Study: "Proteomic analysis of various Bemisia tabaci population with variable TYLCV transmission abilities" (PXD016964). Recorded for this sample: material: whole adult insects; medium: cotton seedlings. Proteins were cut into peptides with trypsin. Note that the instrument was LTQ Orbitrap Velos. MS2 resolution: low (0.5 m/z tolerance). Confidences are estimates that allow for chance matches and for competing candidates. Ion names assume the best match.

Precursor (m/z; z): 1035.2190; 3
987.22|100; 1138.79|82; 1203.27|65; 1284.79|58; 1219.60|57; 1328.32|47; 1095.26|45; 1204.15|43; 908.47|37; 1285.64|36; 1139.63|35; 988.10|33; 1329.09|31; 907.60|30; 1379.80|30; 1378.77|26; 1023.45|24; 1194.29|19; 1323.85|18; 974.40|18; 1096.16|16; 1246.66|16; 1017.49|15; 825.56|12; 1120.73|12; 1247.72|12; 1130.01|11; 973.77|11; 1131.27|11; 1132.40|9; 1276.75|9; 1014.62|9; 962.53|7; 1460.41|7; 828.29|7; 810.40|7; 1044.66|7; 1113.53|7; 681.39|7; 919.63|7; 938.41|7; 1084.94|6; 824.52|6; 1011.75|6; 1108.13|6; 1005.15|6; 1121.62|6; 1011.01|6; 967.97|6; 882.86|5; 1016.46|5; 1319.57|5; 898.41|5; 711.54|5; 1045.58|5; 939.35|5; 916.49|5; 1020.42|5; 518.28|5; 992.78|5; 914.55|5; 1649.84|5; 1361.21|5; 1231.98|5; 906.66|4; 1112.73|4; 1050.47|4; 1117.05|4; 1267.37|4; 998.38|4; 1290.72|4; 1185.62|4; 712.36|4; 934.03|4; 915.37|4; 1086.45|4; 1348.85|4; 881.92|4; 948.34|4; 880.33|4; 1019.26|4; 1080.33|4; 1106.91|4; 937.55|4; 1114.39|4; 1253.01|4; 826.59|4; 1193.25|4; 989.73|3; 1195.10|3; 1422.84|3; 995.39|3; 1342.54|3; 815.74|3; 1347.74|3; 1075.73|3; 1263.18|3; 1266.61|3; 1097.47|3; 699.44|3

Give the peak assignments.
y7 = 711.54, y8 = 824.52, y9 = 937.55, y12 = 1246.66, y13 = 1347.74, y16 = 1649.84, y16^2+ = 825.56, y19^2+ = 987.22, y20^2+ = 1044.66, y21^2+ = 1095.26, y22^2+ = 1138.79, y23^2+ = 1203.27, y24^2+ = 1284.79, y25^2+ = 1328.32, y26^2+ = 1378.77, y27^2+ = 1460.41, b6 = 699.44, b7 = 828.29, b9 = 1016.46, y23-H2O^2+ = 1194.29, b5-H2O = 518.28, b7-H2O = 810.40, y22-H2O^2+ or y22-NH3^2+ = 1130.01, y12 13C = 1247.72

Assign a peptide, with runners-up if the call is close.
LAYTSYESTDPIITNSTPVIILHGLLGSK (99%)

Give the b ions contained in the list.
b6, b7 and b9.

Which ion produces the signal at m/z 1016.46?
Ion b9 is the peak at m/z 1016.46: the first 9 residues (LAYTSYEST), charge 1+.